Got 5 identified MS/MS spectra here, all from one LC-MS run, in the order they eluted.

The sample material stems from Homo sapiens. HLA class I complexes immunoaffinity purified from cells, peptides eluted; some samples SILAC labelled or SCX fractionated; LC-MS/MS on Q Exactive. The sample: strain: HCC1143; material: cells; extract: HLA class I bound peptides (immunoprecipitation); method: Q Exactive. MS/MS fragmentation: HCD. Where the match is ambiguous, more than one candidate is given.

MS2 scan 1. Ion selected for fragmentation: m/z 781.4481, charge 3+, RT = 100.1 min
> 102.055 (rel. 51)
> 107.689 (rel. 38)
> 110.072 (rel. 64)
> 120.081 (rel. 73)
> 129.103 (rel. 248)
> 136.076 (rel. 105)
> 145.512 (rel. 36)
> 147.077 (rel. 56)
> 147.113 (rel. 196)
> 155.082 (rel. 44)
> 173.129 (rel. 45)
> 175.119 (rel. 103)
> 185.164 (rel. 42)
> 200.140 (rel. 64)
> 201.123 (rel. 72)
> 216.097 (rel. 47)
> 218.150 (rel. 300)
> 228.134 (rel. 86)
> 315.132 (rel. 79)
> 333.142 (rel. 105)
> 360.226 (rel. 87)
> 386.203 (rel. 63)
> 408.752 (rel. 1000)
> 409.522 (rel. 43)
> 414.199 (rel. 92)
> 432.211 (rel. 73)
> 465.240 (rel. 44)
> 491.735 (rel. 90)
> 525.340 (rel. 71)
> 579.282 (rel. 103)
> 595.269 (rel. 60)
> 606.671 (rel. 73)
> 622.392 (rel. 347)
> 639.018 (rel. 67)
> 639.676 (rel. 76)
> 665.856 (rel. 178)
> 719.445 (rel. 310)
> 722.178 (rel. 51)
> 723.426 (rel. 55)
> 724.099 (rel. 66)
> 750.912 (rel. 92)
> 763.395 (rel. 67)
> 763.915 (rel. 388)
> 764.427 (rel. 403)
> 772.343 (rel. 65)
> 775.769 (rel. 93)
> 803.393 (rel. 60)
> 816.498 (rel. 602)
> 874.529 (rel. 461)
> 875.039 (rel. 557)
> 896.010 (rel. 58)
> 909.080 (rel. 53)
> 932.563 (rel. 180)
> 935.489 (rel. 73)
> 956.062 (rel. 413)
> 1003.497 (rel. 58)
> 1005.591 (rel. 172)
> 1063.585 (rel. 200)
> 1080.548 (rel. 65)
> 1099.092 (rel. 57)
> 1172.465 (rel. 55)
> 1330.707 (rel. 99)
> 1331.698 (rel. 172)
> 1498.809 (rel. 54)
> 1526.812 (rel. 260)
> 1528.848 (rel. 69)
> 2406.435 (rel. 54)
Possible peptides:
  SSGTVYPKRPEKPVPPPPPIAK (prob. 0.90)
Calculated mass: 2341.3158 Da
Mass error: +2.8 ppm
Explained intensity: 63%
Organism: Homo sapiens
Neutral mass: 2341.322 Da
Peaks accounted for: 102.055 (E immonium), 129.103 (y1-H2O), 136.076 (Y immonium), 147.077 (a2), 147.113 (y1), 200.140 (y2-H2O), 201.123 (y2-NH3), 218.150 (y2), 315.132 (b4-H2O), 333.142 (b4), 360.226 (y7++), 408.752 (y8++), 414.199 (b5-H2O), 432.211 (b5), 525.340 (y5), 595.269 (b6), 622.392 (y6), 665.856 (b12++), 719.445 (y7), 723.426 (y20+++), 763.915 (b14++), 775.769 (precursor-NH3+++), 803.393 (b8-NH3), 816.498 (y8), 874.529 (y16++), 956.062 (y17++), 1005.591 (y18++), 1330.707 (b12), 1526.812 (b14)

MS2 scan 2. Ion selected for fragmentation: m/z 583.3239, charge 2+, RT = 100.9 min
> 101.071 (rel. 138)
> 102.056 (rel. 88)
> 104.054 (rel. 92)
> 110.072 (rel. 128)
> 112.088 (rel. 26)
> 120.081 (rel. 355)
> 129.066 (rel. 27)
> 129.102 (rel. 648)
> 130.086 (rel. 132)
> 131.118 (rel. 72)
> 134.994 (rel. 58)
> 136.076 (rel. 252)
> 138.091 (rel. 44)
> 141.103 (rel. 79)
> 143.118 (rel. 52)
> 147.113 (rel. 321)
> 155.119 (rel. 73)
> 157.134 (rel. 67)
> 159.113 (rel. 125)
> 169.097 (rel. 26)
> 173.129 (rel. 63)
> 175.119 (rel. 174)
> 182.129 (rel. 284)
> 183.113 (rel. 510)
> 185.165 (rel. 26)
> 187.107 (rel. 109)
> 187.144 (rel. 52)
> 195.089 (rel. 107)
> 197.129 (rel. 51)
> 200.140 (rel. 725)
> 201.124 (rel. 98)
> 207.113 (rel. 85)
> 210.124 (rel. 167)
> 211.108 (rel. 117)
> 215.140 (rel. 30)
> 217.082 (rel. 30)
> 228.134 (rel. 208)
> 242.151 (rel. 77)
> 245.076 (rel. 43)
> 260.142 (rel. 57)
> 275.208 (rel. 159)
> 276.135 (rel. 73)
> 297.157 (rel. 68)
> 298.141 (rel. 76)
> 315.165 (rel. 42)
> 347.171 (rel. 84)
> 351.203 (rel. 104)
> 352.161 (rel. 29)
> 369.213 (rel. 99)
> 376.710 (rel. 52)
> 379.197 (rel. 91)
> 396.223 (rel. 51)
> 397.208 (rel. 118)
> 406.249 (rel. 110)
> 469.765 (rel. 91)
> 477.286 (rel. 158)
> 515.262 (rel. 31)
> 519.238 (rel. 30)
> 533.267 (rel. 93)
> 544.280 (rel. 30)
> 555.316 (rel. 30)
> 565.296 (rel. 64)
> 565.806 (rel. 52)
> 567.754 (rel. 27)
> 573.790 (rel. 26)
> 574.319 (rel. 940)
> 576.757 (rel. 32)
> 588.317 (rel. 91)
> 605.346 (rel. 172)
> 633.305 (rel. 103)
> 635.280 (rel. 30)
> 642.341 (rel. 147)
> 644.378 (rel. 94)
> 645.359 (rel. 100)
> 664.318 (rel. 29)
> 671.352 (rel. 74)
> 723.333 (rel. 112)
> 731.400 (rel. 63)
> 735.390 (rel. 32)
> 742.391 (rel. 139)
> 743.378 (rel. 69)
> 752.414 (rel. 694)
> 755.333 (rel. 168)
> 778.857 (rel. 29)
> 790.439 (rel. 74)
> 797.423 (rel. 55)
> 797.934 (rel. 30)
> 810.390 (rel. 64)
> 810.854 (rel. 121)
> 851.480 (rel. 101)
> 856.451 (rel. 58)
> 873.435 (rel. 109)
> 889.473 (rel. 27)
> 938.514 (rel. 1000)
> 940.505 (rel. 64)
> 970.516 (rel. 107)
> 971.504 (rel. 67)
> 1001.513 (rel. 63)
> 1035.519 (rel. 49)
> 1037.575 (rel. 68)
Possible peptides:
  QVSVFQAMKK (prob. 0.99)
Calculated mass: 1164.6325 Da
Mass error: +0.6 ppm
Explained intensity: 61%
Organism: Homo sapiens
Neutral mass: 1164.633 Da
Peaks accounted for: 101.071 (a1), 104.054 (M immonium), 120.081 (F immonium), 129.102 (y1-H2O), 130.086 (y1-NH3), 147.113 (y1), 159.113 (internal VS-CO), 169.097 (internal VS-H2O), 187.107 (internal VS), 200.140 (a2), 210.124 (b2-H2O), 211.108 (b2-NH3), 228.134 (b2), 260.142 (internal MK), 275.208 (y2), 276.135 (internal FQ), 297.157 (b3-H2O), 298.141 (b3-NH3), 315.165 (b3), 347.171 (internal FQA), 376.710 (y6++), 396.223 (b4-H2O), 397.208 (b4-NH3), 406.249 (y3), 469.765 (y8++), 477.286 (y4), 544.280 (b5-NH3), 574.319 (precursor-H2O++), 588.317 (y5-NH3), 605.346 (y5), 671.352 (b6-H2O), 735.390 (y6-NH3), 742.391 (b7-H2O), 743.378 (b7-NH3), 752.414 (y6), 851.480 (y7), 873.435 (b8-H2O), 938.514 (y8), 1037.575 (y9)

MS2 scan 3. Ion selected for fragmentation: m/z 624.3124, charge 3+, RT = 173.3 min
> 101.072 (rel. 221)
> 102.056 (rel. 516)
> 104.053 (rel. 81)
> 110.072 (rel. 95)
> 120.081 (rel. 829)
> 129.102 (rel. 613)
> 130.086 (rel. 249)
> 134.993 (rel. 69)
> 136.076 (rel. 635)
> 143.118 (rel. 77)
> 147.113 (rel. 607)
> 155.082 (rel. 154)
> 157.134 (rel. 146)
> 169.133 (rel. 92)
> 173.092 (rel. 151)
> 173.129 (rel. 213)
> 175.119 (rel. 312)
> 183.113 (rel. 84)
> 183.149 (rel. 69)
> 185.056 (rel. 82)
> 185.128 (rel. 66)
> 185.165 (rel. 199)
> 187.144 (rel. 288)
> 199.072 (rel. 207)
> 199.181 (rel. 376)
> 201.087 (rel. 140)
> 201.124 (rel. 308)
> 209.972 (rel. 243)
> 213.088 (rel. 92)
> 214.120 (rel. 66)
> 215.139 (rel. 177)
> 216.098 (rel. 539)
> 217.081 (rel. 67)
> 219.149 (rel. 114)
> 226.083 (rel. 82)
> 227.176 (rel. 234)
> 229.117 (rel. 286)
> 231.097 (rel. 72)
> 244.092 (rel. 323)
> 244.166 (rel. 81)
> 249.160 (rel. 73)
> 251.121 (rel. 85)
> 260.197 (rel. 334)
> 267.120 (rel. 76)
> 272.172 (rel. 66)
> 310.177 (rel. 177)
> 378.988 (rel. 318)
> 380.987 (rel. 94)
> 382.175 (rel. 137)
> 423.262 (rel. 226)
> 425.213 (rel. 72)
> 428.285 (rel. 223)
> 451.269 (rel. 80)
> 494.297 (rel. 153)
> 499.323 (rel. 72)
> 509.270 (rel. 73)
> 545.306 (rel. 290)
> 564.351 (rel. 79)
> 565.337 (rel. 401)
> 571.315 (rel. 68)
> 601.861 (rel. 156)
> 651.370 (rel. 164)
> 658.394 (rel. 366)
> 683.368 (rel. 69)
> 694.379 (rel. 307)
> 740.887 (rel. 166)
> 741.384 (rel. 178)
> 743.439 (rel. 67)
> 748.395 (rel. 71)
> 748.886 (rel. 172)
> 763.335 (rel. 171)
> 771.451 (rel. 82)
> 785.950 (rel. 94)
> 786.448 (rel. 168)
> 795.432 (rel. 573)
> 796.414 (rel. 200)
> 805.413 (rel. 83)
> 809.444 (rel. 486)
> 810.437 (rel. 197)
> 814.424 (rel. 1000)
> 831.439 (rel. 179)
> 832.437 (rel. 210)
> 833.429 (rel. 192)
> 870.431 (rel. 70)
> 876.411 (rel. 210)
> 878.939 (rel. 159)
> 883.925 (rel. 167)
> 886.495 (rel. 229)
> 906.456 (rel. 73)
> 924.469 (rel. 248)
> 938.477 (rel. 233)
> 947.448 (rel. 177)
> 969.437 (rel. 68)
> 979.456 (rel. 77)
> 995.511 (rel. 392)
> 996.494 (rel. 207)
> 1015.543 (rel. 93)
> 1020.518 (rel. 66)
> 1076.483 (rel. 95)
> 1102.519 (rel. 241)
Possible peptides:
  NEFDRTIAETEAAYLK (prob. 0.99)
Calculated mass: 1869.9109 Da
Mass error: +2.4 ppm
Explained intensity: 52%
Organism: Homo sapiens
Neutral mass: 1869.915 Da
Peaks accounted for: 102.056 (E immonium), 120.081 (F immonium), 129.102 (y1-H2O), 130.086 (y1-NH3), 136.076 (Y immonium), 147.113 (y1), 157.134 (internal IA-CO), 173.092 (internal AE-CO), 185.128 (internal IA), 187.144 (internal TI-CO), 201.087 (internal AE), 213.088 (internal ET-H2O), 215.139 (internal TI), 216.098 (a2), 226.083 (b2-H2O), 231.097 (internal ET), 244.092 (b2), 260.197 (y2), 382.175 (b6++), 423.262 (y3), 494.297 (y4), 565.337 (y5), 683.368 (y12++), 694.379 (y6), 740.887 (y13++), 741.384 (y13++ isotope), 763.335 (b6), 795.432 (y7), 805.413 (y14-H2O++), 814.424 (y14++), 870.431 (y15-NH3++), 876.411 (b7), 878.939 (y15++), 906.456 (y8-H2O), 924.469 (y8), 947.448 (b8), 995.511 (y9), 1076.483 (b9)

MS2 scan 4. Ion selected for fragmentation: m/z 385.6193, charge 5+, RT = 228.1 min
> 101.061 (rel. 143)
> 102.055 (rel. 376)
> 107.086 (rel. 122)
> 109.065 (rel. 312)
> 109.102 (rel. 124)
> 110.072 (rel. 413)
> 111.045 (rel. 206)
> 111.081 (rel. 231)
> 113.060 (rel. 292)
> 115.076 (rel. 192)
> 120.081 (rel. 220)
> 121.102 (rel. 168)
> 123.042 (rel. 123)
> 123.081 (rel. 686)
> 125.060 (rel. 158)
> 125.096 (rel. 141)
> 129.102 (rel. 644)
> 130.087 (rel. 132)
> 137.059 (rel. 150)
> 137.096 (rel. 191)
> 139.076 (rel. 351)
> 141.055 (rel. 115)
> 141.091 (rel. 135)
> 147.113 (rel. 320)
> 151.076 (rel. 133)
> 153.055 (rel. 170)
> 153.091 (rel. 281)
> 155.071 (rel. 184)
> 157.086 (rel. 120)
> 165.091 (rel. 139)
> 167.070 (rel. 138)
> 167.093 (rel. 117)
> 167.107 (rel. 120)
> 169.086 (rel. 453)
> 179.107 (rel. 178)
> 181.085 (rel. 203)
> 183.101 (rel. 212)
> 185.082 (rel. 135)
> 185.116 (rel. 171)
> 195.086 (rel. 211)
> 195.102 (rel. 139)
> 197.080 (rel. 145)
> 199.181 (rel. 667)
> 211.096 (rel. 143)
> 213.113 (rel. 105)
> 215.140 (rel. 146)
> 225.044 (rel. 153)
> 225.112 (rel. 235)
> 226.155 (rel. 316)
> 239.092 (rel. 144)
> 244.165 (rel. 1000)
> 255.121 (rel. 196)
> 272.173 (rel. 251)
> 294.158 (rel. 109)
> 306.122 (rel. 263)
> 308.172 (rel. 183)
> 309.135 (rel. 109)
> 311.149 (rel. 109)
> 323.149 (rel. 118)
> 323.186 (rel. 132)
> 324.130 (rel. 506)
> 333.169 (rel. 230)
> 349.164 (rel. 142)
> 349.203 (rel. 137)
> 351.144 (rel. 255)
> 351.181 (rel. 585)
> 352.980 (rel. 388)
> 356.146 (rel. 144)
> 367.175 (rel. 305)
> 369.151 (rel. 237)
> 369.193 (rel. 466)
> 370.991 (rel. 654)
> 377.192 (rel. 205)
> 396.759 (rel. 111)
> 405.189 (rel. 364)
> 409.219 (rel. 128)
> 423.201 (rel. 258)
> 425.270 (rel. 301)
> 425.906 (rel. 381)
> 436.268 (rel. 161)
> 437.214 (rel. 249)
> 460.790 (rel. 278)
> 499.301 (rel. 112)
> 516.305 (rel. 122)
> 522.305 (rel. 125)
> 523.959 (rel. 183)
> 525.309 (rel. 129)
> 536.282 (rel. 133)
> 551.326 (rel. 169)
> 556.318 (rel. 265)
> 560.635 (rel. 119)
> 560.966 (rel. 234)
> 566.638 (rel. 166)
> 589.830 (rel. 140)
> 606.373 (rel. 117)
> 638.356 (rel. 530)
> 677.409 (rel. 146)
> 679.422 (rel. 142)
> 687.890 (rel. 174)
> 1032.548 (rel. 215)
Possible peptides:
  LLEGHVPEEAGLKGHLPK (prob. 0.99)
Calculated mass: 1923.0578 Da
Mass error: +1.2 ppm
Explained intensity: 37%
Organism: Homo sapiens
Neutral mass: 1923.060 Da
Peaks accounted for: 102.055 (E immonium), 110.072 (H immonium), 129.102 (y1-H2O), 130.087 (y1-NH3), 147.113 (y1), 199.181 (a2), 226.155 (y2-H2O), 244.165 (y2), 294.158 (internal GHV), 306.122 (internal EGH-H2O), 308.172 (internal GHL), 324.130 (internal EGH), 356.146 (internal PEE), 396.759 (y7++), 423.201 (internal EGHV), 425.270 (y8++), 425.906 (y12+++), 436.268 (internal LKGH), 437.214 (internal LEGH), 460.790 (y9++), 516.305 (y10-H2O++), 525.309 (y10++), 551.326 (y5), 560.966 (b16+++), 566.638 (y16+++), 589.830 (y11++), 638.356 (y12++), 679.422 (y6), 687.890 (y13++)

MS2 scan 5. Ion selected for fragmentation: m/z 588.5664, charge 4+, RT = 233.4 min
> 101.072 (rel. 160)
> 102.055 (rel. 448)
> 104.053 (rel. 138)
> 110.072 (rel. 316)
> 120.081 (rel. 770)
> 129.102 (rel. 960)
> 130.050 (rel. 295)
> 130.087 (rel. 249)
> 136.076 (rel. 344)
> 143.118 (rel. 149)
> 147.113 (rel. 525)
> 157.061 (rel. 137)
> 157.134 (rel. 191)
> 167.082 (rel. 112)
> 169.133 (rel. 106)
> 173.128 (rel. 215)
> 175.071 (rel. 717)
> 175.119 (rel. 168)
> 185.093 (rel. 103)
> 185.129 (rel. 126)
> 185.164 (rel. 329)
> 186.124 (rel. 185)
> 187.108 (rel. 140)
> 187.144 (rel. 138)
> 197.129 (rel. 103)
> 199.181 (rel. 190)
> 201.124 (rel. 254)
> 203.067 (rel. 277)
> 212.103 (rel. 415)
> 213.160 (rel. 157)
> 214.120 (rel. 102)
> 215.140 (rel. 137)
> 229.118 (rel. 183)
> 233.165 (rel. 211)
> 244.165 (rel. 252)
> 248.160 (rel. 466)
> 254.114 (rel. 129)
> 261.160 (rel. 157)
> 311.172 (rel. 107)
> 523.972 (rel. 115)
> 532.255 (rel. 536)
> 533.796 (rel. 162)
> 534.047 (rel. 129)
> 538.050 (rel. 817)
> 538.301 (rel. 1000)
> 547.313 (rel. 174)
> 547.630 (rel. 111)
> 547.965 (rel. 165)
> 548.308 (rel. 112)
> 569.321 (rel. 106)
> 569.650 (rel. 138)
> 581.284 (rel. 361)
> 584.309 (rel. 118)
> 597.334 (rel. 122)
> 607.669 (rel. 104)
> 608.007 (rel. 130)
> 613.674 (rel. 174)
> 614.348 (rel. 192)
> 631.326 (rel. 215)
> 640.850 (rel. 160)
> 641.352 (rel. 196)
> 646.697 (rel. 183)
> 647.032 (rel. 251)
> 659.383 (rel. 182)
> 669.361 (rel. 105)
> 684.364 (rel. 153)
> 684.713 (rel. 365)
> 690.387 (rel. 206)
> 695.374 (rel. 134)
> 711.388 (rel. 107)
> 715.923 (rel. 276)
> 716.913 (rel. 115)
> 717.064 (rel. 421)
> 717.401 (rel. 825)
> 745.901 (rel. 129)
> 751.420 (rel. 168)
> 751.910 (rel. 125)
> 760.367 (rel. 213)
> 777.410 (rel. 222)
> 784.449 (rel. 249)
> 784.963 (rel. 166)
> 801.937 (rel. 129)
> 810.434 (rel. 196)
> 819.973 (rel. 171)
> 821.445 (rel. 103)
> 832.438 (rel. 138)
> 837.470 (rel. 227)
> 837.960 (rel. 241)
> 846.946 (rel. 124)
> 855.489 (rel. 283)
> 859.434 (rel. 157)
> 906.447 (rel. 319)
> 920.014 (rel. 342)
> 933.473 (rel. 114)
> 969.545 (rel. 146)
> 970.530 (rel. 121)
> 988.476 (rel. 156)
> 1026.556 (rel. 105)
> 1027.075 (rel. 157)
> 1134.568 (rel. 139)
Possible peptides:
  DSPNVEAAHLARPIYGLAVETK (prob. 0.99)
Calculated mass: 2350.2281 Da
Mass error: +3.6 ppm
Explained intensity: 46%
Organism: Homo sapiens
Neutral mass: 2350.236 Da
Peaks accounted for: 102.055 (E immonium), 110.072 (H immonium), 129.102 (y1-H2O), 130.087 (y1-NH3), 136.076 (Y immonium), 147.113 (y1), 175.071 (a2), 203.067 (b2), 248.160 (y2), 311.172 (internal PNV), 538.050 (y20++++), 538.301 (y20++++ isotope), 547.313 (y5), 584.309 (precursor-NH3++++), 613.674 (y17+++), 631.326 (b12++), 646.697 (y18+++), 647.032 (y18+++ isotope), 659.383 (y12++), 684.713 (y19+++), 715.923 (y13++), 717.064 (y20+++), 717.401 (y7), 784.449 (y14++), 819.973 (y15++), 855.489 (y16++), 920.014 (y17++), 969.545 (y18++), 1026.556 (y19++)